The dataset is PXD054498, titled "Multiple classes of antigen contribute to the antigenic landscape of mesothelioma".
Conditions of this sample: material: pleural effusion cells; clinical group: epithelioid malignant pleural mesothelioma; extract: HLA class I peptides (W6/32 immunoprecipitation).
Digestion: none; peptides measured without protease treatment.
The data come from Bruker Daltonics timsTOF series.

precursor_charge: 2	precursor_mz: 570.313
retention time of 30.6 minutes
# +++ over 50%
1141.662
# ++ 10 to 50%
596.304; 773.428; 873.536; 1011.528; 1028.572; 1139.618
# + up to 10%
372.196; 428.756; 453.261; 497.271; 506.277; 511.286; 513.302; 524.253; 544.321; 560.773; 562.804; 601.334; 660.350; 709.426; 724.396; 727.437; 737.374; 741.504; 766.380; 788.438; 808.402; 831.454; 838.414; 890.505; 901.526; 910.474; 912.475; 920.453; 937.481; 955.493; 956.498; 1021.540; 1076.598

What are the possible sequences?
  KTWKPFIGY - 99%

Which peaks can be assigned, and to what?
596.304 y5, 724.396 y6 +K, 910.474 y7 +W, 1011.528 y8 +T, 544.321 b4, 788.438 b6 +PF, 901.526 b7 +I, 873.536 a7, 1139.618 precursor

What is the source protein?
Phospholipase DDHD1 (DDHD1, Q8NEL9), residues 177 to 185.

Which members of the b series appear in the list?
b4, b6 and b7.

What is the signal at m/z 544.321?
m/z 544.321 is labelled b4, which refers to the first 4 residues (KTWK), charge 1+.